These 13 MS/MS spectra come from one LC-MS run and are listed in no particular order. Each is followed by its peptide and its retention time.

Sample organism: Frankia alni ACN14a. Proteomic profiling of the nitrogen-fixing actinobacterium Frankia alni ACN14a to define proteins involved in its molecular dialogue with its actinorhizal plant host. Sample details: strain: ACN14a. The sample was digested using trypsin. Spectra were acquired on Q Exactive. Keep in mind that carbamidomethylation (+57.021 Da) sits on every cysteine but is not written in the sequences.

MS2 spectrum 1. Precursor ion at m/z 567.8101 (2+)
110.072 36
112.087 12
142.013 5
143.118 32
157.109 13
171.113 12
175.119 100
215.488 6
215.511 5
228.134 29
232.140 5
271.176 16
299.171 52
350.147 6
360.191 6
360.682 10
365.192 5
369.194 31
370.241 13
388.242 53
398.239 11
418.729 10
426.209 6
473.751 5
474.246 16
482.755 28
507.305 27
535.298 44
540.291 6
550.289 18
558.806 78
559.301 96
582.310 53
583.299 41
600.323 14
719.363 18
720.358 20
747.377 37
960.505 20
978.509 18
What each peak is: {"imm H": 110.072, "imm R-NH3": 112.087, "a2": 143.118, "y1-H2O": 157.109, "b2": 171.113, "y1": 175.119, "b3": 228.134, "a4": 271.176, "b4": 299.171, "internal-HPD": 350.147, "y6-H2O^2": 360.191, "y6-NH3^2": 360.682, "b8-H2O^2": 365.192, "y6^2": 369.194, "y3": 388.242, "b5": 398.239, "y7^2": 418.729, "internal-PDGR": 426.209, "y9-H2O^2": 473.751, "y9-NH3^2": 474.246, "y9^2": 482.755, "a6": 507.305, "b6": 535.298, "parent-H2O^2": 558.806, "parent-NH3^2": 559.301, "y5-H2O": 582.310, "y5-NH3": 583.299, "y5": 600.323, "y6-H2O": 719.363, "y6-NH3": 720.358, "b8": 747.377, "b10": 960.505}
Candidates:
1) AVGAVHPDGRR (very strong)
Elution time: 7.0 minutes

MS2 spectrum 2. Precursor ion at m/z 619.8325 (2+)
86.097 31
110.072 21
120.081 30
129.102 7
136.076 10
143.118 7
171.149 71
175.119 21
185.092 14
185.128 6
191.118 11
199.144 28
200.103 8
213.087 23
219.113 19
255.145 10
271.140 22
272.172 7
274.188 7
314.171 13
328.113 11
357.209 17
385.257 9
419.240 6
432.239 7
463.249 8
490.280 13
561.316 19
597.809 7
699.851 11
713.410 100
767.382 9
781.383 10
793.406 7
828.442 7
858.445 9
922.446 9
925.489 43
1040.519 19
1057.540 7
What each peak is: {"imm L/I": 86.097, "a2": 171.149, "y1": 175.119, "internal-DP-CO": 185.092, "internal-AL": 185.128, "b2": 199.144, "internal-DP": 213.087, "b3": 314.171, "internal-DPD": 328.113, "y6^2": 357.209, "y3": 432.239, "y8^2": 463.249, "y6": 713.410, "y7": 828.442, "y8": 925.489, "y9": 1040.519}
Candidates:
1) VVDPDPALWAR (very strong)
Elution time: 48.1 minutes

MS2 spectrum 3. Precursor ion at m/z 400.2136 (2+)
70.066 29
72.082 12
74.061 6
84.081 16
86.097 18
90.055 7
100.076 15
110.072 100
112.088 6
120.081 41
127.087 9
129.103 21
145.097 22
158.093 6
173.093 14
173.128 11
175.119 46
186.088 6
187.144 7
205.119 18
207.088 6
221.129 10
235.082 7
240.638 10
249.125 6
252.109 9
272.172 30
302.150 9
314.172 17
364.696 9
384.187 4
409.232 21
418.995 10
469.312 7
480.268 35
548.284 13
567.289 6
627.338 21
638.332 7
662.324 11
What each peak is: {"imm P": 70.066, "imm T": 74.061, "imm H": 110.072, "imm R-NH3": 112.088, "imm F": 120.081, "a2": 145.097, "y1-NH3": 158.093, "b2": 173.093, "y1": 175.119, "internal-TF-CO": 221.129, "y4^2": 240.638, "internal-TF": 249.125, "y2": 272.172, "b3-H2O": 302.150, "y5^2": 314.172, "y6^2": 364.696, "y3": 409.232, "y4": 480.268, "y5": 627.338}
Candidates:
1) ATFAHPR (very strong)
Elution time: 10.1 minutes

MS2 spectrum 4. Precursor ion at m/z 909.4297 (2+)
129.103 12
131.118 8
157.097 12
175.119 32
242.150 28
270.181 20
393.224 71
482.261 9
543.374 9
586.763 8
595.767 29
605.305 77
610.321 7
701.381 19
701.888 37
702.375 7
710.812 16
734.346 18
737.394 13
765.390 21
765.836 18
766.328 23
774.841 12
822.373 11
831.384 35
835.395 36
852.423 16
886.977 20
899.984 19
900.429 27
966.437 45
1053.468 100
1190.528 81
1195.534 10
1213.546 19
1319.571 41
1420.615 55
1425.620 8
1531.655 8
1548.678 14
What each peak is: {"a2": 129.103, "b2": 157.097, "y1": 175.119, "internal-LQ": 242.150, "b3": 270.181, "y3": 393.224, "b5-NH3": 482.261, "y10-H2O^2": 586.763, "y10^2": 595.767, "y5": 605.305, "b6-H2O": 610.321, "y12^2": 710.812, "y6": 734.346, "a7": 737.394, "b7": 765.390, "y13-H2O^2": 765.836, "y13-NH3^2": 766.328, "y13^2": 774.841, "b15^2": 822.373, "y14^2": 831.384, "y7": 835.395, "b8": 852.423, "parent-H2O^2": 900.429, "y8": 966.437, "y9": 1053.468, "y10": 1190.528, "b11-H2O": 1195.534, "b11": 1213.546, "y11": 1319.571, "y12": 1420.615, "b13": 1425.620, "y13-NH3": 1531.655, "y13": 1548.678}
Candidates:
1) GVLQTEHSMTEPDAFR (very strong)
Elution time: 36.5 minutes

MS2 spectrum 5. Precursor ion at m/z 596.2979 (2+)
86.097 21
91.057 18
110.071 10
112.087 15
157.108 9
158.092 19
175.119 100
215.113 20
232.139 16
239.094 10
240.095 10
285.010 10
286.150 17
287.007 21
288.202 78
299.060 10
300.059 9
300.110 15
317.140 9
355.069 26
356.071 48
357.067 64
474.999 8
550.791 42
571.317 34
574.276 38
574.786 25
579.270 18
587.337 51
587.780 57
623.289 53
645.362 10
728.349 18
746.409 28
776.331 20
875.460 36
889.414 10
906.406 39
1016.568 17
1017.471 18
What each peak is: {"imm L/I": 86.097, "imm R-NH3": 112.087, "y1-H2O": 157.108, "y1-NH3": 158.092, "y1": 175.119, "y2-NH3": 215.113, "y2": 232.139, "y3-NH3": 286.150, "b2-NH3": 300.110, "b2": 317.140, "parent-NH3^2": 587.780, "y7": 645.362, "y8": 746.409, "b7": 776.331, "y9": 875.460, "b8": 889.414, "b10": 1017.471}
Candidates:
1) CRETAGTIAGR (very strong)
Elution time: 11.0 minutes

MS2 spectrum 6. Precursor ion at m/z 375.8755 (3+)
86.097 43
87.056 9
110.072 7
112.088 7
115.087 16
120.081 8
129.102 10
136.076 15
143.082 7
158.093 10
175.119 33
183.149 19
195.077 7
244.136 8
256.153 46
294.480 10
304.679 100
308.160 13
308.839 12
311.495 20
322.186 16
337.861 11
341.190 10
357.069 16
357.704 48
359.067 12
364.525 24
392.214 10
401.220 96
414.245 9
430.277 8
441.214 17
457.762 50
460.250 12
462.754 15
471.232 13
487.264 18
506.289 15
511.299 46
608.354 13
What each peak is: {"imm L/I": 86.097, "a1": 87.056, "imm R-NH3": 112.088, "y1-NH3": 158.093, "y1": 175.119, "b2-NH3": 195.077, "y5^2": 244.136, "b3-NH3": 308.160, "y6^2": 322.186, "y10^3": 337.861, "y7^2": 357.704, "y8-H2O^2": 392.214, "y8^2": 401.220, "y9^2": 457.762, "y5": 487.264, "y10^2": 506.289}
Candidates:
1) NPISARPGGTR (very strong)
Elution time: 11.8 minutes

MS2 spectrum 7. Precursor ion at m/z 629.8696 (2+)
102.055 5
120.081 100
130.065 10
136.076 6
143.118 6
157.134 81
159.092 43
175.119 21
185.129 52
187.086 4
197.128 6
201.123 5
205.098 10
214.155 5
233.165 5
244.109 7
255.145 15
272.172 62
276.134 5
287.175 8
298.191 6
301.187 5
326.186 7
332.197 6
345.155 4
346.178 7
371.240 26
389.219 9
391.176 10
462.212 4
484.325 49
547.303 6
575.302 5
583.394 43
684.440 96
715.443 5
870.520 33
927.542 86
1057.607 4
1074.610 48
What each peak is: {"imm F": 120.081, "a2": 157.134, "imm W": 159.092, "y1": 175.119, "b2": 185.129, "internal-VP": 197.128, "internal-TV": 201.123, "internal-FG": 205.098, "internal-GW": 244.109, "y2-NH3": 255.145, "y2": 272.172, "b3": 332.197, "internal-GWT": 345.155, "y3": 371.240, "b4": 389.219, "internal-FGW": 391.176, "y4": 484.325, "a5": 547.303, "b5": 575.302, "y5": 583.394, "y6": 684.440, "y7": 870.520, "y8": 927.542, "y9": 1074.610}
Candidates:
1) ALFGWTVLVPR (very strong)
Elution time: 58.8 minutes

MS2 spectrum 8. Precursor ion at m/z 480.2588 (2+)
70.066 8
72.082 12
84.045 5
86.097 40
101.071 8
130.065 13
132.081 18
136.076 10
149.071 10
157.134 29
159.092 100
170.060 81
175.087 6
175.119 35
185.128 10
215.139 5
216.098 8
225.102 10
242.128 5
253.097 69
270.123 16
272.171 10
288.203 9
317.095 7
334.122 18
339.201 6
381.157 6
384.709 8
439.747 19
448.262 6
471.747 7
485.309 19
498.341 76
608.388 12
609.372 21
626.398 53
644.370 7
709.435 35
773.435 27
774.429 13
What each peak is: {"imm P": 70.066, "imm Q-NH3": 84.045, "imm L/I": 86.097, "imm Q": 101.071, "imm W": 159.092, "y1": 175.119, "b2-CH4SO": 270.123, "y2": 288.203, "b2": 334.122, "internal-QPL": 339.201, "parent-CH4SO^2": 448.262, "parent-NH3^2": 471.747, "y4": 498.341, "y5-NH3": 609.372, "y5": 626.398, "y6-CH4SO": 709.435, "y6": 773.435}
Candidates:
1) WM[Oxidation]QPLLR (very strong)
Elution time: 38.0 minutes

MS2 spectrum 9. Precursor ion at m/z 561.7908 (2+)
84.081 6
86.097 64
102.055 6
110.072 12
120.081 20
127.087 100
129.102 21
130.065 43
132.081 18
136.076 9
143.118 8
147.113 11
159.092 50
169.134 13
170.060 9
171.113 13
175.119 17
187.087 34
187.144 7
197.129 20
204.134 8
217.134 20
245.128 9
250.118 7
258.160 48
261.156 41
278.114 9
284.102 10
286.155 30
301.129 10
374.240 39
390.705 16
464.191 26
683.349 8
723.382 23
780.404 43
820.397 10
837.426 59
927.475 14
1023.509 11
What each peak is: {"imm K-NH3": 84.081, "imm L/I": 86.097, "y1-H2O": 129.102, "imm Y": 136.076, "internal-LG-CO": 143.118, "y1": 147.113, "imm W": 159.092, "internal-LG": 171.113, "y2": 204.134, "internal-NY-CO": 250.118, "a2": 258.160, "y3": 261.156, "internal-NY": 278.114, "b2": 286.155, "internal-WN": 301.129, "y4": 374.240, "internal-WNY": 464.191, "y6": 723.382, "y7-NH3": 820.397, "y7": 837.426, "y8": 1023.509}
Candidates:
1) VWNYWLGGK (very strong)
Elution time: 52.5 minutes

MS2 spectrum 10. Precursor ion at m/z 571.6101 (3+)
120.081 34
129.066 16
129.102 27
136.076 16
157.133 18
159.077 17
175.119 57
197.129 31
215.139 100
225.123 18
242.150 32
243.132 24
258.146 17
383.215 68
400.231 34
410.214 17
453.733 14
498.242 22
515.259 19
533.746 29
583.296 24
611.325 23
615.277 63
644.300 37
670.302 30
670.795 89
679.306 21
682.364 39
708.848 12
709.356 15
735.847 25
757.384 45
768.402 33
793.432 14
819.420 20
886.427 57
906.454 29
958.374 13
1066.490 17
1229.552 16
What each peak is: {"imm Y": 136.076, "y1": 175.119, "a2": 215.139, "b2-H2O": 225.123, "internal-IQ": 242.150, "b2": 243.132, "y3": 383.215, "y7^2": 410.214, "y8^2": 453.733, "y4": 498.242, "y9^2": 533.746, "y5": 611.325, "y10^2": 615.277, "y11-H2O^2": 670.302, "y11-NH3^2": 670.795, "y11^2": 679.306, "y6": 682.364, "y12^2": 735.847, "y7": 819.420, "y8": 906.454, "y9": 1066.490, "y10": 1229.552}
Candidates:
1) EIIQYCSHALDHAR (very strong)
Looks chimeric with: TGVELEDGPAR, charge 2, m/z 572.29; its peaks: b2 159.077, b3 258.146, y4 400.231, y5 515.259, y6 644.300, y7 757.384, y8 886.427
Elution time: 27.4 minutes

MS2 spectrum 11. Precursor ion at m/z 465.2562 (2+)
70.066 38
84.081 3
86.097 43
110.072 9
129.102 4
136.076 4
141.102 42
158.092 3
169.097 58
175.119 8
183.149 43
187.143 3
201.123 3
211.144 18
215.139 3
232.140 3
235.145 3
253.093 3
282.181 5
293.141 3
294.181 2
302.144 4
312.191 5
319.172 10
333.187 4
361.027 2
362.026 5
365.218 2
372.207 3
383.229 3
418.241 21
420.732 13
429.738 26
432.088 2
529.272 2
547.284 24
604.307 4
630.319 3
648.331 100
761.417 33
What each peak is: {"imm P": 70.066, "imm L/I": 86.097, "a2": 141.102, "y1-NH3": 158.092, "b2": 169.097, "y1": 175.119, "internal-PI-CO": 183.149, "internal-IT-CO": 187.143, "internal-PI": 211.144, "internal-IT": 215.139, "y2": 232.140, "b3": 282.181, "internal-PIT-H2O": 294.181, "y3-NH3": 302.144, "internal-PIT": 312.191, "y3": 319.172, "b4-H2O": 365.218, "y7-H2O^2": 372.207, "b4": 383.229, "y4": 418.241, "y8-H2O^2": 420.732, "y8^2": 429.738, "y5-H2O": 529.272, "y5": 547.284, "y6-H2O": 630.319, "y6": 648.331, "y7": 761.417}
Candidates:
1) APITEVSGR (very strong)
Elution time: 20.5 minutes

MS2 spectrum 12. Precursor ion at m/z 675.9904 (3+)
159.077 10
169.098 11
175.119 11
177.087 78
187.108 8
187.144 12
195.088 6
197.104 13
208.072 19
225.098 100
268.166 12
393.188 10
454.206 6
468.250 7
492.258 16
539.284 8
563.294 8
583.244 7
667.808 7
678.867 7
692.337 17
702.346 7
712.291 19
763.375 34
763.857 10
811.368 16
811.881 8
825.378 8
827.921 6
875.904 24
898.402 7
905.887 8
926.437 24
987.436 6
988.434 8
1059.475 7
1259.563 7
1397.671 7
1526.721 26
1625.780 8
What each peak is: {"y2-H2O": 159.077, "internal-PA": 169.098, "y2": 177.087, "internal-VS": 187.108, "a2": 197.104, "b2": 225.098, "internal-PAV": 268.166, "b4": 393.188, "b5": 492.258, "internal-PAVAEA": 539.284, "b6": 563.294, "b7": 692.337, "b14-H2O^2": 702.346, "b8": 763.375, "y8-H2O": 825.378, "b17^2": 875.904, "b9": 926.437, "y10": 987.436}
Candidates:
1) SHPAVAEAYLGSTHAEEVSA (very strong)
Elution time: 34.7 minutes

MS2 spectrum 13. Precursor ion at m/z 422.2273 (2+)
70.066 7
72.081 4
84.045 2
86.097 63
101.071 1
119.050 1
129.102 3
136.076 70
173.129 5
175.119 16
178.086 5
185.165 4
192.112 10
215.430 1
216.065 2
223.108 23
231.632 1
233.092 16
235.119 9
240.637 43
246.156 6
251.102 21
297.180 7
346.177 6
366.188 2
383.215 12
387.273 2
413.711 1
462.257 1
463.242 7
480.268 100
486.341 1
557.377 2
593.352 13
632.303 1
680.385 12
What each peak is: {"imm P": 70.066, "imm L/I": 86.097, "imm Y": 136.076, "y1": 175.119, "a2": 223.108, "b2-H2O": 233.092, "internal-PH": 235.119, "y4^2": 240.637, "y2": 246.156, "b2": 251.102, "y5^2": 297.180, "b3-H2O": 346.177, "y3-NH3": 366.188, "y3": 383.215, "parent-NH3^2": 413.711, "y4-H2O": 462.257, "y4-NH3": 463.242, "y4": 480.268, "y5": 593.352, "y6": 680.385}
Candidates:
1) YSLPHAR (very strong)
Elution time: 19.4 minutes